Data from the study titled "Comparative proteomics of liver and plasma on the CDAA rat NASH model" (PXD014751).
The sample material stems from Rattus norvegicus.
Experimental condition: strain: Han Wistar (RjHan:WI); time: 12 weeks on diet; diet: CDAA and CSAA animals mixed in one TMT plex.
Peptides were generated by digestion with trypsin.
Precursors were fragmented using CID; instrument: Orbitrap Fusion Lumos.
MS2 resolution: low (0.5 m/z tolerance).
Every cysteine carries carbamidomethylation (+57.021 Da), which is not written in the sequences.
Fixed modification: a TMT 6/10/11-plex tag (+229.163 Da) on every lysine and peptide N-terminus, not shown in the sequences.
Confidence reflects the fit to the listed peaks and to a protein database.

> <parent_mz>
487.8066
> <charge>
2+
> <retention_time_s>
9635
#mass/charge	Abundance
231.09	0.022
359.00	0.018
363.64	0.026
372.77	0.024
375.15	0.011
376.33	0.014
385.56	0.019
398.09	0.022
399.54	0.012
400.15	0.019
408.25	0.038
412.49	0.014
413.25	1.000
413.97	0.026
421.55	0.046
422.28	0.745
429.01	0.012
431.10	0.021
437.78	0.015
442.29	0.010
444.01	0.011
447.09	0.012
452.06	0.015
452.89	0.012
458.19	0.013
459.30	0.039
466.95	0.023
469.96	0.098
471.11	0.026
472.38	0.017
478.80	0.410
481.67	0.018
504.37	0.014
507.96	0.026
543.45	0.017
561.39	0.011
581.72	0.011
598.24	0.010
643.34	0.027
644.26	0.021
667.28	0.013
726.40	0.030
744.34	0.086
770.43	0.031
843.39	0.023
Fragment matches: 231.09 (y2); 643.34 (b4); 744.34 (b5); 843.39 (b6); 726.40 (b5-18); 478.80 (prec-18^2)
Rank 1: QITATVL
Certainty: 40%